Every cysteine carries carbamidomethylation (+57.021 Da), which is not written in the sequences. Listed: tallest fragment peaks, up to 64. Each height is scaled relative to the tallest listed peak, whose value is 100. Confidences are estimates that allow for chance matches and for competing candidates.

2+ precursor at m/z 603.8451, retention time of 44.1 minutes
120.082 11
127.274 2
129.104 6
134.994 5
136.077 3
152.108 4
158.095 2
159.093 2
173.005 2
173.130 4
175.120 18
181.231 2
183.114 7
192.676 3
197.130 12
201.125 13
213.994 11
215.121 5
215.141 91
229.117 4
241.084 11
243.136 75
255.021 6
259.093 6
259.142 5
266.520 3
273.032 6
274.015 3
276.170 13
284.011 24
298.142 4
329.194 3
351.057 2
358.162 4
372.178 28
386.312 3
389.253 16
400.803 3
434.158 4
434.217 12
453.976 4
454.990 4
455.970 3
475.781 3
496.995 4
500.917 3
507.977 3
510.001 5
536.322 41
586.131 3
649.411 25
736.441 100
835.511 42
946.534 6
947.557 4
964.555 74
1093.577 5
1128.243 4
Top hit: LEEVSLFLTR
How sure: confident
Mods: none | Share of listed intensity explained: 77% | From protein: Pleckstrin homology domain-containing family S member 1 (PLEKHS1, Q5SXH7) | Position in protein: 375-384 | Order not fixed by the main ion series: L1-E2
Peak labels:
y1: 175.120
y2: 276.170
y3: 389.253
y4: 536.322
y5: 649.411
y6: 736.441
y7: 835.511
y8: 964.555
b2: 243.136
b3: 372.178
y1-NH3: 158.095
y2-NH3: 259.142
y8-H2O: 946.534
a2: 215.141
int(SL-CO): 173.130
int(SL-H2O): 183.114
int(SL): 201.125
int(EE-H2O): 241.084
int(EE): 259.093
int(EEV): 358.162
immonium F: 120.082

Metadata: The biological material was derived from Homo sapiens. Fragmentation = HCD.